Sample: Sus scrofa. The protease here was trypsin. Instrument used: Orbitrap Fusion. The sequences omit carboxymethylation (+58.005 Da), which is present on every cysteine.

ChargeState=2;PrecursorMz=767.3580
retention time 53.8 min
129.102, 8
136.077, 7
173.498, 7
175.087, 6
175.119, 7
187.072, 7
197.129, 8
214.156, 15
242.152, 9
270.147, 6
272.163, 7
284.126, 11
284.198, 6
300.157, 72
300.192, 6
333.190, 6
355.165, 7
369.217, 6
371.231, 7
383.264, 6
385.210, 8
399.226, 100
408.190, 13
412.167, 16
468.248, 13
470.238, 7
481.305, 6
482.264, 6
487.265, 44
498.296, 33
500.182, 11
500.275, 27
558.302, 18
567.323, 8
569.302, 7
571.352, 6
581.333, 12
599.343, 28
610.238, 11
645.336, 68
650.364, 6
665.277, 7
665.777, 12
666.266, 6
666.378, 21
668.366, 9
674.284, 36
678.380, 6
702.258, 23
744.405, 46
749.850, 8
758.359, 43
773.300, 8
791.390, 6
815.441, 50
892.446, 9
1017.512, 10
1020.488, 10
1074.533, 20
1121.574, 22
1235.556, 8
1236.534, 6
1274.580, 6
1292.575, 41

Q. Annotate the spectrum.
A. 645.34 y7, 815.44 y9, 744.41 y8, 487.27 y5, 758.36 precursor-18(2+), 1292.58 y13, 702.26 b6-17, 1074.53 y11, 558.30 y6, 214.16 a2, 500.18 b5-17, 1017.51 y10, 242.15 b2, 1235.56 y12, 773.30 b7-17, 175.12 y1, 470.24 y5-17, 333.19 y3

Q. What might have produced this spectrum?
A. QLGCGW[Oxidation]AVSAPGSAR
Confidence in the match: strong